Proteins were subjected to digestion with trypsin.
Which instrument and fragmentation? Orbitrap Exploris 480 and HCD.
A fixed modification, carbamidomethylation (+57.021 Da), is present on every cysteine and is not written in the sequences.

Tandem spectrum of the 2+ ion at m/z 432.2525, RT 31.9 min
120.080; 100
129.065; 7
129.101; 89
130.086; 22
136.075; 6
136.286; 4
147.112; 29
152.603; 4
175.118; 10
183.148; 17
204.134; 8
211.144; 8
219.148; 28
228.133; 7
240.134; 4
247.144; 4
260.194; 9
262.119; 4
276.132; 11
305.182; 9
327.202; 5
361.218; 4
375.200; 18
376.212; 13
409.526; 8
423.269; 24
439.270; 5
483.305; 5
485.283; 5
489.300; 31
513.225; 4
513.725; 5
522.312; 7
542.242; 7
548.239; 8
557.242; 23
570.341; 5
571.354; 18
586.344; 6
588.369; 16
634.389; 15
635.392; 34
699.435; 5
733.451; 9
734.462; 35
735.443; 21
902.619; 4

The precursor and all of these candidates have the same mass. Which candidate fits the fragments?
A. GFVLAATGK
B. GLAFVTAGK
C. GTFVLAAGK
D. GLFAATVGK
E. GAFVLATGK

E, peptide GAFVLATGK. Looking at matched b and y ions, we get 4 for A, 3 for B, 2 for C, 2 for D and 10 for E.

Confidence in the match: 99%
Fragment ions: 120.080 imm(F), 129.065 b2, 129.101 y1-H2O, 130.086 y1-NH3, 147.112 y1, 204.134 y2, 219.148 int FV-CO, 247.144 int FV, 276.132 b3, 305.182 y3, 375.200 b4, 376.212 y4, 489.300 y5, 588.369 y6, 735.443 y7